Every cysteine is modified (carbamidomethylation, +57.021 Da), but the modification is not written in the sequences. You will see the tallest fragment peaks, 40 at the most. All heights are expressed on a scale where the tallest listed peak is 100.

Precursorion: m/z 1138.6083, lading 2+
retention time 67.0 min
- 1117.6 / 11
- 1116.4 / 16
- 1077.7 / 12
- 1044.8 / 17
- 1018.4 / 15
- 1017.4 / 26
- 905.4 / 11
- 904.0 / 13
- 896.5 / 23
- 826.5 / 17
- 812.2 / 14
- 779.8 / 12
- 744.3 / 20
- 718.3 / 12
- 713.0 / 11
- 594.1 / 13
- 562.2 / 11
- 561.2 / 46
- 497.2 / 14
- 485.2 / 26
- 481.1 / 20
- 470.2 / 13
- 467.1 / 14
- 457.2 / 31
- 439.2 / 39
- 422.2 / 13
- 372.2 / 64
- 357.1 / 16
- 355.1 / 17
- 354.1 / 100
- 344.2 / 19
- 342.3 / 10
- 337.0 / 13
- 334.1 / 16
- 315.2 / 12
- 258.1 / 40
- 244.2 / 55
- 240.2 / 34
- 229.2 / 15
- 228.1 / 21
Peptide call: EQNIPMLDQAGVFYTVLIPK
Posterior probability: 0.90
Lower-ranked matches: none
Modified residues: none
Molecular formula: C105H166N24O30S
Explained intensity: 47%
Source protein: ABC transporter ATP-binding protein YtrB (ytrB, O34641)
Location: 235-254
Protein's organism: Bacillus subtilis
Fragment ions: 240.2 is b2-H2O, 244.2 is y2, 258.1 is b2, 344.2 is a3, 354.1 is b3-H2O, 357.1 is y3, 372.2 is b3, 457.2 is a4, 485.2 is b4, 826.5 is b7, 896.5 is y16^2

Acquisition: Organism: Bacillus subtilis subsp. subtilis NCIB 3610 = ATCC 6051 = DSM 10. Recorded for this sample: strain: NCIB 3610; material: pellicle biofilm cells; time: 32 h. Proteolysis: trypsin. The data were collected using HCD fragmentation. Fragment m/z values are accurate only to about 0.5.